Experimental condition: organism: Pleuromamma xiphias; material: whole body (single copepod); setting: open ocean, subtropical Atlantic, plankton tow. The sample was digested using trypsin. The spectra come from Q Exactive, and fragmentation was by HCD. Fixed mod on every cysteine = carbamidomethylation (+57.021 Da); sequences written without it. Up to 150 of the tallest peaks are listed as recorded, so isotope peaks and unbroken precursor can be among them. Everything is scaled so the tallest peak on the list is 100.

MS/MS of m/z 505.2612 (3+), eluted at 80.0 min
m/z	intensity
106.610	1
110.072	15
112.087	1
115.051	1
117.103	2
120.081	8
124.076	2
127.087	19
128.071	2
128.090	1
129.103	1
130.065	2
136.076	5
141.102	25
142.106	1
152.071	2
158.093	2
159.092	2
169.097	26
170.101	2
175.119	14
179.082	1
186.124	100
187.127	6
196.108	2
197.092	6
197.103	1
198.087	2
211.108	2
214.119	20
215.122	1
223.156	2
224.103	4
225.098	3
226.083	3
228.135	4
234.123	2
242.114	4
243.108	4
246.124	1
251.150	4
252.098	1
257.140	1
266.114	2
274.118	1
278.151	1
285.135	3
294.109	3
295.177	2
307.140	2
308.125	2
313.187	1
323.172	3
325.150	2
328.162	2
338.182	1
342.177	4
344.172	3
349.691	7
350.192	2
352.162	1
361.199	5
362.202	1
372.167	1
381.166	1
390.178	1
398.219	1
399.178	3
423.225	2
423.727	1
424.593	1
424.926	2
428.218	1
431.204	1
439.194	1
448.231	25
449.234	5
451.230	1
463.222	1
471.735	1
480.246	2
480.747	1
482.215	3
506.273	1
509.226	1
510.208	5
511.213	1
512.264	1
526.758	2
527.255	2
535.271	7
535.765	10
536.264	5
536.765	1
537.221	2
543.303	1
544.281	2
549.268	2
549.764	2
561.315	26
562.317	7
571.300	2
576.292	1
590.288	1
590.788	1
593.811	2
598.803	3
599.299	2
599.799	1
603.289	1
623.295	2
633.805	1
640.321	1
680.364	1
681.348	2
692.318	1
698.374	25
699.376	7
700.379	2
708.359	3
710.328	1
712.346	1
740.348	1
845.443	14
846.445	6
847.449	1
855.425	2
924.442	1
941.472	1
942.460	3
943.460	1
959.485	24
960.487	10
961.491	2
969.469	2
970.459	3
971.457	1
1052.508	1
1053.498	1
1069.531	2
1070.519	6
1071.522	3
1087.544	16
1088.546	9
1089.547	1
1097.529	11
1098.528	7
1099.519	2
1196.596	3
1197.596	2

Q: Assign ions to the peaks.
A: y1 at 175.119; y2 at 361.199; y3 at 448.231; y4 at 561.315; y5 at 698.374; y5²⁺ at 349.691; y6 at 845.443; y6²⁺ at 423.225; y7 at 959.485; y7²⁺ at 480.246; y8 at 1087.544; y8²⁺ at 544.281; y9²⁺ at 593.811; b2 at 214.119; b3 at 328.162; y1-NH3 at 158.093; y2-NH3 at 344.172; y3-NH3 at 431.204; y4-H2O at 543.303; y5-H2O at 680.364; y5-NH3 at 681.348; y7-H2O at 941.472; y7-NH3 at 942.460; y7-NH3²⁺ at 471.735; y8-H2O at 1069.531; y8-NH3 at 1070.519; y8-H2O²⁺ at 535.271; y8-NH3²⁺ at 535.765; b2-H2O at 196.108; b2-NH3 at 197.092; a2 at 186.124; internal HL-CO at 223.156; internal VQ at 228.135; internal QN at 243.108; internal SW-CO at 246.124; internal HL at 251.150; internal FH-CO at 257.140; internal SW at 274.118; internal FH at 285.135; internal VNV at 313.187; internal HLS at 338.182; internal NVQ at 342.177; internal QNF at 390.178; internal FHL at 398.219; internal NFH at 399.178; internal NFHL at 512.264; imm H at 110.072; imm R-NH3 at 112.087; imm F at 120.081; imm W at 159.092; a2 M+1 at 187.127; b2 M+1 at 215.122; y5²⁺ M+1 at 350.192; y2 M+1 at 362.202; y6²⁺ M+1 at 423.727; y3 M+1 at 449.234; y7²⁺ M+1 at 480.747; y8-NH3²⁺ M+1 at 536.264; y8-NH3²⁺ M+2 at 536.765; y4 M+1 at 562.317; y5 M+1 at 699.376; y5 M+2 at 700.379; y6 M+1 at 846.445; y6 M+2 at 847.449; y7-NH3 M+1 at 943.460; y7 M+1 at 960.487; y7 M+2 at 961.491; y8-NH3 M+1 at 1071.522; y8 M+1 at 1088.546; y8 M+2 at 1089.547

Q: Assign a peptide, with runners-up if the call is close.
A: NVNVQNFHLSWR
Certainty: secure
Other contenders: none

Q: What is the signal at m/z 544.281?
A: The ion observed at m/z 544.281 is y8²⁺. It represents the last 8 residues (QNFHLSWR), charge 2+.

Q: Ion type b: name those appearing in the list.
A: b2 and b3.